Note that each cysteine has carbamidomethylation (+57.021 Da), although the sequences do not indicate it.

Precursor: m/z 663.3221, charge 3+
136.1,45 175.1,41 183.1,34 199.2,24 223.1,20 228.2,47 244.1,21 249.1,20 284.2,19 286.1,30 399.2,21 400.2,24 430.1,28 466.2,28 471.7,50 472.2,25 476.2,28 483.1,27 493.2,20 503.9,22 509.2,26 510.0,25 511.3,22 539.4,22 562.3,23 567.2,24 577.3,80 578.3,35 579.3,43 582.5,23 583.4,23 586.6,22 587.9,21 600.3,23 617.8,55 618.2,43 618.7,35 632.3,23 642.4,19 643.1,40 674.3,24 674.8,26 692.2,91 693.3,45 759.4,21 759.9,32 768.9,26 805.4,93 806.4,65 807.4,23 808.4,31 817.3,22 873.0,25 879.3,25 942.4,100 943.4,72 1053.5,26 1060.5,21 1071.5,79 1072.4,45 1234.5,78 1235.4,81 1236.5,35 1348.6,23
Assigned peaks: 136.1 immonium Y; 175.1 y1; 228.2 b2; 471.7 y7++; 476.2 y3; 511.3 b5-NH3; 577.3 y4; 578.3 y4 M+1; 587.9 y14+++; 617.8 y9++; 674.3 y10++ or y5-H2O; 692.2 y5; 693.3 y5 M+1; 759.9 y12++; 805.4 y6; 817.3 y13++; 942.4 y7; 943.4 y7 M+1; 1053.5 y8-H2O; 1071.5 y8; 1072.4 y8 M+1; 1234.5 y9
Rank 1: LNQDGLIYEHIDTWDR
How sure: almost certain, 99%
Mods: none
Formula: C88H130N24O29
Backbone bonds with an ion: 11 of 15
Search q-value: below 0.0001
From protein: DUF2358 domain-containing protein (Tery_4691, Q10VR9)
Protein positions: 107-122
Organism: Trichodesmium erythraeum
Precursor neutral mass: 1986.944 Da
Residues the ladder does not order: L1-N2, G5-I7, W14-D15

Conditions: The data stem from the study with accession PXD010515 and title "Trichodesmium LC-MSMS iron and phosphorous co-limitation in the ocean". Taxonomy: Trichodesmium erythraeum IMS101. Recorded for this sample: strain: IMS101. The proteins underwent trypsin digestion. Acquisition was done on Orbitrap Fusion. Fragment masses are of low resolution, good to about 0.5 m/z.